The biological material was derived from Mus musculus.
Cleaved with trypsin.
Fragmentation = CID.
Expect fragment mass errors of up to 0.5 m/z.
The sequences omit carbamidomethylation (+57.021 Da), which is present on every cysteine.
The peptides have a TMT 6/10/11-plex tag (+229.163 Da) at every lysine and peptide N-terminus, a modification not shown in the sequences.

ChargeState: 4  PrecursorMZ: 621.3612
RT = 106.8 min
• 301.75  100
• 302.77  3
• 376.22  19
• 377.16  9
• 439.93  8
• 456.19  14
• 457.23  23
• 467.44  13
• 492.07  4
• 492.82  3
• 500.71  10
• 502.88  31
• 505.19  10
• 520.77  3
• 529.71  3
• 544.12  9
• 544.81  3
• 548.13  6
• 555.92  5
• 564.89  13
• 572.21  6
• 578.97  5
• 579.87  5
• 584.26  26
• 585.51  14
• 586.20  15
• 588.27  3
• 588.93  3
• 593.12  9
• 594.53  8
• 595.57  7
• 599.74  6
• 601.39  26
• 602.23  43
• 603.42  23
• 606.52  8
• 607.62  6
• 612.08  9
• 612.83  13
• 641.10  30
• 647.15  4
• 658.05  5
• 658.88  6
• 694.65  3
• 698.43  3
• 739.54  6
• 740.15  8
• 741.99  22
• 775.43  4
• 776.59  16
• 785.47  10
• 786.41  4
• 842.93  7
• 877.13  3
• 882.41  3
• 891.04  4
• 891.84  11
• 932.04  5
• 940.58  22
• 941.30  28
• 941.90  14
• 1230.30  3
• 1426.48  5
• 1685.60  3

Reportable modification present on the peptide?
No modification to report.

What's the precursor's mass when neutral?
The m/z less the proton mass (1.00728), all multiplied by 4, is 2481.416 Da.

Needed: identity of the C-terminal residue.
Lysine, K.

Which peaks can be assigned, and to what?
376.22 (y1); 505.19 (y2); 602.23 (y3); 301.75 (y3++); 457.23 (y6++); 500.71 (y7++); 544.12 (y8++); 775.43 (y12++); 456.19 (b2); 467.44 (b7++); 502.88 (b8++); 641.10 (b10++); 698.43 (b11++); 741.99 (b12++); 785.47 (b13++); 842.93 (b14++); 891.84 (b15++); 941.30 (b16++); 776.59 (b13-H2O++); 882.41 (b15-H2O++); 932.04 (b16-H2O++); 584.26 (b9++ or y3-H2O); 593.12 (y9-H2O++ or y9-NH3++)

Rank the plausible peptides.
ILPPGLLAYLDSSDPVPEK
Match confidence: 0.99

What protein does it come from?
DnaJ heat shock protein family (Hsp40) member C13 (Dnajc13, D4AFX7), residues 655 to 673.

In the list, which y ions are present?
y1, y2, y3, y6, y7, y8 and y12.

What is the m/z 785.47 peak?
Assignment for m/z 785.47: b13++, i.e. the first 13 residues (ILPPGLLAYLDSS), charge 2+.

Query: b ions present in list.
b2, b7, b8, b10, b11, b12, b13, b14, b15 and b16.